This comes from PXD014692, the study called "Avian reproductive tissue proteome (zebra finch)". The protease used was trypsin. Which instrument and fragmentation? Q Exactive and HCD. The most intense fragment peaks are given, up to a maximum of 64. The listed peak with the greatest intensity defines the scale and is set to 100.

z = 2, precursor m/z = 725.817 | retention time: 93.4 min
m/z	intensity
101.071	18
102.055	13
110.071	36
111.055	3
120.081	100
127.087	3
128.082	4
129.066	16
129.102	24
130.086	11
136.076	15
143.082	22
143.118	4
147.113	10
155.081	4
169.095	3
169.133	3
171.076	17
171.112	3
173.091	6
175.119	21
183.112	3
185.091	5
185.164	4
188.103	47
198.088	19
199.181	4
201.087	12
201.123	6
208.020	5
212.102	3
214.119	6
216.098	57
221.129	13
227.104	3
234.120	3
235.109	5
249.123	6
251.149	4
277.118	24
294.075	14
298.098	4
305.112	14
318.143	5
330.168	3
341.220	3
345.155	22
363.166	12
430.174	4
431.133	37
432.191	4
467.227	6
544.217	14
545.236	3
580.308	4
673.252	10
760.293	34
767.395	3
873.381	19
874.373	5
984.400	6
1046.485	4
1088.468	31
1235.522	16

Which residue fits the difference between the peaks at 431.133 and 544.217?
Gap 113.084: leucine or isoleucine (L/I), residue mass 113.084.

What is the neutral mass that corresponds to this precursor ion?
By the relation M = (m/z − 1.00728) × 2, M is 1449.619 Da.

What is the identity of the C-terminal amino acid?
That is aspartate (D).

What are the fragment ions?
120.081 -> imm(F); 216.098 -> b2; 188.103 -> a2; 431.133 -> y3; 110.071 -> imm(H); 760.293 -> y6; 1088.468 -> y9; 345.155 -> b3-H2O; 873.381 -> y7; 198.088 -> b2-H2O; 101.071 -> imm(Q); 1235.522 -> y10; 294.075 -> y2; 544.217 -> y4; 102.055 -> imm(E); 221.129 -> TF-CO internal; 363.166 -> b3; 984.400 -> y8-NH3; 467.227 -> SELH internal; 249.123 -> TF internal; 201.123 -> LS internal; 235.109 -> FS internal; 251.149 -> LH internal; 298.098 -> HC(cam) internal; 432.191 -> b4-H2O; 330.168 -> LSE internal; 183.112 -> LS-H2O internal

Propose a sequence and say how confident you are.
NTFSQLSELHC(cam)D - high